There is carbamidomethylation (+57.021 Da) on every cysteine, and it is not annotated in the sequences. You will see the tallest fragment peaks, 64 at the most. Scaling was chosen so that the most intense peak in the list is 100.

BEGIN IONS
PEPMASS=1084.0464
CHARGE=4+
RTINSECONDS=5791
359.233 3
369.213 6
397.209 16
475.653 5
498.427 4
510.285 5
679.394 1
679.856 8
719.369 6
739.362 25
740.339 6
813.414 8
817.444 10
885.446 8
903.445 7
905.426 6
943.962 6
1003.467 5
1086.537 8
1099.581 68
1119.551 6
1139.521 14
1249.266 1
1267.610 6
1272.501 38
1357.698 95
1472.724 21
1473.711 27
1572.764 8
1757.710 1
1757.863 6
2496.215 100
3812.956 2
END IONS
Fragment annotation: 359.23 y3+ +AIR, 817.44 y7+, 1357.70 y12+, 1472.72 y13+ +D, 1757.86 y15+ +WV, 943.96 y16++ +E, 2496.22 y22+, 719.37 b7+, 903.45 b9+ +PS, 1099.58 b11+ +PV, 885.45 b9-H2O+, 397.21 int. PADL
Leading candidate: VLFGQSSPSPVPADLINDPEVGNIEWVDPTLNDSQKDAIR - uncertain
Observed mass: 4332.156 Da

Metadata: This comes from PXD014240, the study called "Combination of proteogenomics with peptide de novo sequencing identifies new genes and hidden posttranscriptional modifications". Source species: Sordaria macrospora. Digestion of the proteins employed trypsin.